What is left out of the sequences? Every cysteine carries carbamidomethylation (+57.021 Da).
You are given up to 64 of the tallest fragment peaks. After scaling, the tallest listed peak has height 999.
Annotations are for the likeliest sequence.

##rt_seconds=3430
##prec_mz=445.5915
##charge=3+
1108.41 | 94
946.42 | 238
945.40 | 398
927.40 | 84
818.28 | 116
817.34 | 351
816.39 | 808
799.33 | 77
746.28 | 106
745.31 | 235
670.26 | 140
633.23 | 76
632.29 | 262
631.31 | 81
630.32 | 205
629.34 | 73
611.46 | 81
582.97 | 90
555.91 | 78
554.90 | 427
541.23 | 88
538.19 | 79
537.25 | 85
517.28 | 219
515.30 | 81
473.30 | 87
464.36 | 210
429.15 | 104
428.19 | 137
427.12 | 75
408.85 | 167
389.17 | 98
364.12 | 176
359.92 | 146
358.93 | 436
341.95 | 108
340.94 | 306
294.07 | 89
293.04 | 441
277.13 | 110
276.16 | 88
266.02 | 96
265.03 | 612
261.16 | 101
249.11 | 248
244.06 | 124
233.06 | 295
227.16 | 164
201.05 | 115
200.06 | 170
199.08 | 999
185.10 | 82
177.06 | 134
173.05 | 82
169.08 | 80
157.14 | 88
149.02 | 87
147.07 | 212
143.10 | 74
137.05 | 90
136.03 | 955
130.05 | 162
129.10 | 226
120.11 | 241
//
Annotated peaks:
y1 +K	147.07
y2 +E	276.16
y3 +L	389.17
y4 +K	517.28
y5 +D	632.29
y6 +I	745.31
y7 +A	816.39
y7++	408.85
y8 +E	945.40
y8++	473.30
y9 +Y	1108.41
y9++	554.90
y10++ +I	611.46
b2 +LI	227.16
y7-NH3	799.33
y8-H2O	927.40
a2	199.08
imm. Y	136.03
y5 isotope	633.23
y6 isotope	746.28
y7 isotope	817.34
Likeliest peptide: LIYEAIDKLEK
Estimated probability: 99%
Molecular formula: C62H103N13O19
Calculated monoisotopic mass: 1333.7493 Da
Matched intensity: 47%
Bonds covered: 10 of 10
Measured neutral mass: 1333.753 Da
Stretches of unproven order: none

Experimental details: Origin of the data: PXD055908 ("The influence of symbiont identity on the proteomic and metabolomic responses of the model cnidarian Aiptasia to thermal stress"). The material is from Exaiptasia diaphana. Proteolysis was carried out with trypsin. Mass spectrometer Orbitrap Fusion Lumos, fragmentation HCD. Fragments were measured at unit resolution, so match them within 0.5 m/z.